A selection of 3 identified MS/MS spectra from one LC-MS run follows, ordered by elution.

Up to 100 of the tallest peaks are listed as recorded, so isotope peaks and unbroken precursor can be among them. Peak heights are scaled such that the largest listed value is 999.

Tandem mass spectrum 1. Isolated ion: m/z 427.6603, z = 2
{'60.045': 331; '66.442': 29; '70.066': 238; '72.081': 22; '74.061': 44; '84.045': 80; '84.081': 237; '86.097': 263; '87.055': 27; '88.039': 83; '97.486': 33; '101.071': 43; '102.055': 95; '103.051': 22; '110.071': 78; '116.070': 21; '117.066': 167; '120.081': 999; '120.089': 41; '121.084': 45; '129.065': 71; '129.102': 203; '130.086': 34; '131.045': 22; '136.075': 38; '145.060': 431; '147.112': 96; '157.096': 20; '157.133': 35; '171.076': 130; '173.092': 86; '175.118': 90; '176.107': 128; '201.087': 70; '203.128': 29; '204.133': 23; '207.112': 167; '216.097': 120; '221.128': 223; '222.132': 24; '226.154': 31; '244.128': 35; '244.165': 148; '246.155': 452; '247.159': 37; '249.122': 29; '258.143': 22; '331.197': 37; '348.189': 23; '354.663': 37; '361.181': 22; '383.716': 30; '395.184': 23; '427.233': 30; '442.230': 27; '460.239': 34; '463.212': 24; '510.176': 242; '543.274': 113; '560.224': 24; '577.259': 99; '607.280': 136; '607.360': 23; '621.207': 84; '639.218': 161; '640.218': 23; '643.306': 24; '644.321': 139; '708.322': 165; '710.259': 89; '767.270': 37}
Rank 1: SGAEC[+45.9877]DAR
Match confidence: 0.99
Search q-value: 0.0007; Species: Saccharomyces cerevisiae
Peak annotations:
* 60.05 = a1
* 84.05 = E-H2O immonium
* 88.04 = D immonium
* 102.06 = E immonium
* 117.07 = a2
* 145.06 = b2
* 175.12 = y1
* 216.10 = b3
* 246.16 = y2
* 247.16 = y2 isotope
* 361.18 = y3
* 510.18 = y4
* 621.21 = y5-H2O
* 639.22 = y5
* 640.22 = y5 isotope
* 710.26 = y6
* 767.27 = y7

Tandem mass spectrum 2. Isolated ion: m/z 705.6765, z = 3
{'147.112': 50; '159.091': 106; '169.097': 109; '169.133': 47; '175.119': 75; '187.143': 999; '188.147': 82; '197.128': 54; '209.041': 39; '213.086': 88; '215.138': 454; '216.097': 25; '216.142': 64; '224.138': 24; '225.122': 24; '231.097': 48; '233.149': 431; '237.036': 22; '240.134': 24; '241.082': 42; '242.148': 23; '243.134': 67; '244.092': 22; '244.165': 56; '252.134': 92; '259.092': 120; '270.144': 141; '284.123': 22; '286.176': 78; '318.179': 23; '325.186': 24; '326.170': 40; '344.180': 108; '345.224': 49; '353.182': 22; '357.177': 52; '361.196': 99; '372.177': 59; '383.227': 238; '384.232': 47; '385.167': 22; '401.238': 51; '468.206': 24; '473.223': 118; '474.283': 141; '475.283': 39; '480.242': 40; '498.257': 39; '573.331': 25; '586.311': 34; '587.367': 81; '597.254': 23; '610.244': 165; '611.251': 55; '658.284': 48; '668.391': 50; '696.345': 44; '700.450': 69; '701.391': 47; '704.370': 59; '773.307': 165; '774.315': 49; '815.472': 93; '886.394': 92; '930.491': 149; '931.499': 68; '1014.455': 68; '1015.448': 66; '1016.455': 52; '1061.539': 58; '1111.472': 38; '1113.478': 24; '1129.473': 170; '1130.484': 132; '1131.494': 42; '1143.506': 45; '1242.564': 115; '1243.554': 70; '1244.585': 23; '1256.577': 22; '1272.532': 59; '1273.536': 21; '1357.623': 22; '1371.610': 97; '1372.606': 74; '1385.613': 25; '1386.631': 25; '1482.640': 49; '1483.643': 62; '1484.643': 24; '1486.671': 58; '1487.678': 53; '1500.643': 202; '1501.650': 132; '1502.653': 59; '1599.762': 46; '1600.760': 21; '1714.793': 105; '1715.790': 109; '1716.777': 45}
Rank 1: TLEEINELYHDEIDPATL
Match confidence: 0.99
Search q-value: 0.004; Species: Saccharomyces cerevisiae
Peak annotations:
* 169.10 = internal PA
* 187.14 = a2
* 188.15 = a2 isotope
* 197.13 = b2-H2O
* 213.09 = internal DP
* 215.14 = b2
* 216.10 = internal NE-CO
* 216.14 = b2 isotope
* 225.12 = internal LE-H2O
* 231.10 = internal EE-CO
* 233.15 = y2
* 241.08 = internal EE-H2O
* 243.13 = internal LE
* 244.09 = internal NE
* 252.13 = internal PAT-H2O
* 259.09 = internal EE
* 270.14 = internal PAT
* 284.12 = internal DPA
* 286.18 = y3-H2O
* 326.17 = b3-H2O
* 344.18 = b3
* 357.18 = internal EIN
* 372.18 = internal LEE
* 383.23 = y4-H2O
* 384.23 = y4-H2O isotope
* 401.24 = y4
* 473.22 = b4
* 498.26 = y5-H2O
* 586.31 = b5
* 1357.62 = b11
* 1486.67 = b12
* 1487.68 = b12 isotope
* 1599.76 = b13
* 1600.76 = b13 isotope
* 1714.79 = b14
* 1715.79 = b14 isotope

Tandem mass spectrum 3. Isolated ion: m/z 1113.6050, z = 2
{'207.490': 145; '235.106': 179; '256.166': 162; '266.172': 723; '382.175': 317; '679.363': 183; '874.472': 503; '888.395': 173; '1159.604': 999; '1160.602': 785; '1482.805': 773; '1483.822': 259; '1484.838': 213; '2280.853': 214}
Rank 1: SFFLFTPLLPSTPVGTIEMK isolated at M+1
Match confidence: 0.90
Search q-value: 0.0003; Species: Saccharomyces cerevisiae
Peak annotations:
* 235.11 = b2
* 382.18 = b3
* 874.47 = y8
* 1159.60 = y11
* 1160.60 = y11 isotope
* 1482.81 = y14

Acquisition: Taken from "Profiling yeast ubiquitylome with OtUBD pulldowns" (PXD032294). Taxon: Saccharomyces cerevisiae. The sample: material: whole cell lysate, affinity pulldown eluate; medium: YPD; time: mid-exponential phase. Digested with trypsin. Instrument used: Q Exactive.